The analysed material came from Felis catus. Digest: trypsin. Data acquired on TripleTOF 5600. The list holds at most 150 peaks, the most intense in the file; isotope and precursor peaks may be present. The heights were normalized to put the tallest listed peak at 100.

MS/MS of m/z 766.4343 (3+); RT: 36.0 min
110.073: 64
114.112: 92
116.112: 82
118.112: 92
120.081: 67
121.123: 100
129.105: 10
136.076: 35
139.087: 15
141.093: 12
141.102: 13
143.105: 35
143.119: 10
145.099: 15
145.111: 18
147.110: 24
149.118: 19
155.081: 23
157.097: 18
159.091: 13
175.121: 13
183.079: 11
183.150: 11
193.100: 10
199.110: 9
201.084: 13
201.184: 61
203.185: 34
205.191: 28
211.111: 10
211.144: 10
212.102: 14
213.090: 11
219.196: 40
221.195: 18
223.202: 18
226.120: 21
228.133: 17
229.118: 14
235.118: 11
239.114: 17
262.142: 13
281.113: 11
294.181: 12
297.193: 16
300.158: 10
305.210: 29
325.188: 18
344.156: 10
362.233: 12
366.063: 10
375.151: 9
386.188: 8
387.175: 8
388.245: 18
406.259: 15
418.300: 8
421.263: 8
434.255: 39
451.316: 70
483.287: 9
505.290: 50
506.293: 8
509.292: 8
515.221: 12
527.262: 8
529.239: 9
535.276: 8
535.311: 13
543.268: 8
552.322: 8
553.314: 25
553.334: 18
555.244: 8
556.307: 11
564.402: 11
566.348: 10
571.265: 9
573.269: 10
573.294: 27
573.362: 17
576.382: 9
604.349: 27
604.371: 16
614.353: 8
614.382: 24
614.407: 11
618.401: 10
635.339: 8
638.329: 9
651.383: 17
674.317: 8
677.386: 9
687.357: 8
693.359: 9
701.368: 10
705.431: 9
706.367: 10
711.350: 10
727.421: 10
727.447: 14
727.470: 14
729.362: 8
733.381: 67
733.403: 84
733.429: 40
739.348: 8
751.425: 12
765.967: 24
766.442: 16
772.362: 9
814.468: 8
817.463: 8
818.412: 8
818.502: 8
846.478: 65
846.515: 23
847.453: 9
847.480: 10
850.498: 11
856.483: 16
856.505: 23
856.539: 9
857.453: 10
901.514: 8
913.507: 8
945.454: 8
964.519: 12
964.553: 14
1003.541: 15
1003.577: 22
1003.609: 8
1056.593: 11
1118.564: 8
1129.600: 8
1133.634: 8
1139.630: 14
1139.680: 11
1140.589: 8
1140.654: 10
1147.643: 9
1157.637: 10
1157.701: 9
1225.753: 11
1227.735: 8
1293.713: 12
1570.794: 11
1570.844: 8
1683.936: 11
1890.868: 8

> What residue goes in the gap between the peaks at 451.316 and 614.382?
A difference of 163.066 is observed; it matches tyrosine (Y), residue mass 163.063.

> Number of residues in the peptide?
14 residues in total.

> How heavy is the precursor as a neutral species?
Subtract 1.00728 from the m/z and multiply the result by 3: 2296.281 Da.

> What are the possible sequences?
1. [iTRAQ8plex]-EAVELPLTHFELYK[iTRAQ8plex], 99%

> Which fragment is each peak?
110.073 immonium H, 114.112 tag reporter, 116.112 tag reporter, 118.112 tag reporter, 121.123 tag reporter, 136.076 immonium Y, 300.158 int. AVE, 406.259 a(1), 434.255 b(1), 451.316 y(1), 505.290 b(2), 506.293 b(2) M+1, 515.221 int. THFE, 527.262 int. HFEL, 604.371 b(3), 614.382 y(2), 727.470 y(3), 733.403 b(4), 766.442 precursor(3+), 846.478 b(5), 847.480 b(5) M+1, 856.505 y(4), 1003.577 y(5), 1139.680 b(8)-18, 1140.654 y(6), 1570.844 b(11), 1683.936 b(12)